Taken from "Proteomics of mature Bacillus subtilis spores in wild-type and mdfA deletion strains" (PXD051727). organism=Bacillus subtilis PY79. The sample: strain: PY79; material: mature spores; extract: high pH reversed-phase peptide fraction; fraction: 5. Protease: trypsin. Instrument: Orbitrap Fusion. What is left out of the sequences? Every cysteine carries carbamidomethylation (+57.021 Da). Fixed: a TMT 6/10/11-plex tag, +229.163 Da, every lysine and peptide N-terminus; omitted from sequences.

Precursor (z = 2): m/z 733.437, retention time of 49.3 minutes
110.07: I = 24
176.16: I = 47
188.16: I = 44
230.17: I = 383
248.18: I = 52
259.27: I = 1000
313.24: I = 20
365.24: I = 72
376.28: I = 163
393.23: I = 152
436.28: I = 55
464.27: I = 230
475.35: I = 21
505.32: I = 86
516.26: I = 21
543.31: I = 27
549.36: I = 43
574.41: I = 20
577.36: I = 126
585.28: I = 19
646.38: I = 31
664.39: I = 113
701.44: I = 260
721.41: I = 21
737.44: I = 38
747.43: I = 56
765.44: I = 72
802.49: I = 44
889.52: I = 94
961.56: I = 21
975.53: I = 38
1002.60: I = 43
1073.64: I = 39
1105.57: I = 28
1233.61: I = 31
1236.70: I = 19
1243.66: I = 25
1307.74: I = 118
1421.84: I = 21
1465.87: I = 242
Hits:
- YAISTPVEK 99%
Formula: C62[13C]8H114N12[15N]2O19; Theoretical neutral mass: 1464.8594 Da; From protein: Pyruvate dehydrogenase E1 component subunit alpha (pdhA, P21881); Protein's organism: Bacillus subtilis; Precursor neutral mass: 1464.859 Da; Order not fixed by the main ion series: P6-V7
Marked peaks:
110.07: I = 24 n/a
176.16: I = 47 n/a
188.16: I = 44 n/a
230.17: I = 383 tag ion
248.18: I = 52 n/a
259.27: I = 1000 n/a
313.24: I = 20 n/a
365.24: I = 72 a_1
376.28: I = 163 y_1
393.23: I = 152 b_1
436.28: I = 55 a_2
464.27: I = 230 b_2
475.35: I = 21 n/a
505.32: I = 86 y_2
516.26: I = 21 n/a
543.31: I = 27 n/a
549.36: I = 43 a_3
574.41: I = 20 n/a
577.36: I = 126 b_3
585.28: I = 19 n/a
646.38: I = 31 b_4-H2O
664.39: I = 113 b_4
701.44: I = 260 y_4
721.41: I = 21 n/a
737.44: I = 38 a_5
747.43: I = 56 b_5-H2O
765.44: I = 72 b_5
802.49: I = 44 y_5
889.52: I = 94 y_6
961.56: I = 21 b_7
975.53: I = 38 n/a
1002.60: I = 43 y_7
1073.64: I = 39 y_8
1105.57: I = 28 n/a
1233.61: I = 31 n/a
1236.70: I = 19 n/a
1243.66: I = 25 n/a
1307.74: I = 118 n/a
1421.84: I = 21 n/a
1465.87: I = 242 prec